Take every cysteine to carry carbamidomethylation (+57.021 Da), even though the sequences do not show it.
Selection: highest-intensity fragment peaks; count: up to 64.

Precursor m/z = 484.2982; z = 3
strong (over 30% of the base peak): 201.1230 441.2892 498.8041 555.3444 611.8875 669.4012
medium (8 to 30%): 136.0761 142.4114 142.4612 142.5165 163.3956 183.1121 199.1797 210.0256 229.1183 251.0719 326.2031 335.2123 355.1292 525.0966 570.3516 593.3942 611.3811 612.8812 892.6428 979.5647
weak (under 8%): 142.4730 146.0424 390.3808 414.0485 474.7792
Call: IDILDSALLR(+6)PGR(+6)
How sure: 99%
Modifications: a heavy SILAC label on R10 and a heavy SILAC label on R13
Elemental formula: C51[13C]12H111N19O19
Matched intensity: 70%
Backbone bonds with an ion: 6 of 12
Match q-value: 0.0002
Organism: Homo sapiens
Measured neutral mass: 1449.873 Da
Order not shown by the fragments: S6-R10, P11-R13
Fragment annotation:
201.1230  a2
229.1183  b2
335.2123  y3
441.2892  y8(2+)
498.8041  y9(2+)
555.3444  y10(2+)
593.3942  y5-17
611.8875  y11(2+)
669.4012  y12(2+)
979.5647  y9-17

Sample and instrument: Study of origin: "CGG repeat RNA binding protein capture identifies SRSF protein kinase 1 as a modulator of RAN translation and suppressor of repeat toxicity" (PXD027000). Organism: Homo sapiens. The proteins underwent trypsin digestion. Note that the data were acquired on Orbitrap Fusion with HCD fragmentation.